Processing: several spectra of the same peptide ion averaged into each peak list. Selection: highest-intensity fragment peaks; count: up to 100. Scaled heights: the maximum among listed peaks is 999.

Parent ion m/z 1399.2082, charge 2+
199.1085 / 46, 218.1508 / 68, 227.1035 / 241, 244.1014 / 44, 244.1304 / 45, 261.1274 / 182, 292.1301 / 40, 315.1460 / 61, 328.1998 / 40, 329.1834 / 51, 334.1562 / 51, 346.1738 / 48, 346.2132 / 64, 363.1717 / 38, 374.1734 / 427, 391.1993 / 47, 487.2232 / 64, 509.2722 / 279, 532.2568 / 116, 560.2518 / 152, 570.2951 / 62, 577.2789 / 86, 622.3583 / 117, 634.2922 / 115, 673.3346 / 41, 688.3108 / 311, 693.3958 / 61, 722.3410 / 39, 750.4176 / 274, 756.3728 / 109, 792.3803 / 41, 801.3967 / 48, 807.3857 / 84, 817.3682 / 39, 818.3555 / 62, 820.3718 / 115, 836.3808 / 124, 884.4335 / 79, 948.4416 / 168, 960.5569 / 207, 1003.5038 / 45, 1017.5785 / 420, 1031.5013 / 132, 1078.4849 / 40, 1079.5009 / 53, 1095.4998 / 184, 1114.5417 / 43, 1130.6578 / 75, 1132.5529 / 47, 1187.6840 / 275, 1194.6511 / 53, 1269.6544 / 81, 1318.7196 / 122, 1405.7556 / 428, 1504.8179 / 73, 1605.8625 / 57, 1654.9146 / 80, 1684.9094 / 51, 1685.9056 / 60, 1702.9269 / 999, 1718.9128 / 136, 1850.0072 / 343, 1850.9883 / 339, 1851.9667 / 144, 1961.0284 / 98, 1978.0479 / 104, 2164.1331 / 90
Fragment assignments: 218.1508 (y2) | 346.2132 (y3) | 509.2722 (y4) | 622.3583 (y5) | 693.3958 (y6) | 750.4176 (y7) | 960.5569 (y9) | 1017.5785 (y10) | 1130.6578 (y11) | 1187.6840 (y12) | 1318.7196 (y13) | 1405.7556 (y14) | 1504.8179 (y15) | 1605.8625 (y16) | 1702.9269 (y17) | 1850.0072 (y18) | 1978.0479 (y19) | 2164.1331 (y20) | 261.1274 (b2) | 487.2232 (b4) | 634.2922 (b5) | 820.3718 (b6) | 1095.4998 (b8) | 328.1998 (y3-H2O) | 329.1834 (y3-NH3) | 1684.9094 (y17-H2O) | 1685.9056 (y17-NH3) | 1961.0284 (y19-NH3) | 570.2951 (b5-CH4SO) | 756.3728 (b6-CH4SO) | 884.4335 (b7-CH4SO) | 1031.5013 (b8-CH4SO) | 792.3803 (a6) | 199.1085 (int PT) | 227.1035 (int PE) | 292.1301 (int YQ) | 315.1460 (int WQ) | 334.1562 (int FW) | 346.1738 (int FPT) | 363.1717 (int YQA) | 374.1734 (int PEF) | 560.2518 (int PEFW) | 688.3108 (int PEFWQ) | 1850.9883 (y18 M+1) | 1851.9667 (y18 M+2)
Candidate: LM(ox)PEFWQFPTVSMGLGPIGAIYQAK
Probability: 0.99
Modified residues: oxidation on M2
Calculated mass: 2796.4019 Da
Bond coverage: 20 of 24
Protein: Pyruvate dehydrogenase E1 component (aceE, P0AFG8)
Location: 183-207
Protein's organism: Escherichia coli
Residues the ladder does not order: L1-M2, P3-E4, P17-I18, A24-K25

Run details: organism=Escherichia coli. Fragment ions were generated by HCD.